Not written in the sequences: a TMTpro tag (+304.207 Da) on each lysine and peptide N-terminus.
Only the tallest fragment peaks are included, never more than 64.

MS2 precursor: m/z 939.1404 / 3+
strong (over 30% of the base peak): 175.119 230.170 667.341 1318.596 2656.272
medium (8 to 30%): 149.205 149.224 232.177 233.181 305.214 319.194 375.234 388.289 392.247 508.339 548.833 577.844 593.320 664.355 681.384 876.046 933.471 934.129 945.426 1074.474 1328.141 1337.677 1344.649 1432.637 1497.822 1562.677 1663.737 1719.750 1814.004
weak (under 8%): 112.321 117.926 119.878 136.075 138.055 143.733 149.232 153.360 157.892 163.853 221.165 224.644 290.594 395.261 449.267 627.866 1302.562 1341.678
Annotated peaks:
y1 175.12
y3 375.23
y5 667.34
y7 945.43
y8 1074.47
y10 1318.60
y11 1432.64
y14 1719.75
b1 392.25
b2 449.27
b4 593.32
b5 664.36
b6++ 548.83
b8++ 627.87
b10 1497.82
p-NH3+++ 933.47
Y immonium 136.08
intact tag 305.21
Top candidate: SGGSAKGTENPFEYDYETVR (confidence 0.99)
Modified residues: only the fixed ones; Elemental formula: C111[13C]14H189N27[15N]4O42; Calculated mass: 2814.3957 Da; Precursor error: +1.3 ppm; Share of listed intensity explained: 54%; Bonds covered: 13 of 19; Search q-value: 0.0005; Measured neutral mass: 2814.399 Da; Termini: one end was not made by the enzyme; Stretches of unproven order: G3-S4, G7-T8, P11-F12, Y14-D15, Y16-E17, T18-V19

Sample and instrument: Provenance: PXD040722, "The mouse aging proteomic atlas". Species sampled: Mus musculus. Conditions of this sample: strain: C57BL/6J; genotype: wild type; mixed in run: ages 6, 15, 24 and 30 months. The digesting enzyme was trypsin. Instrument | Orbitrap Fusion Lumos.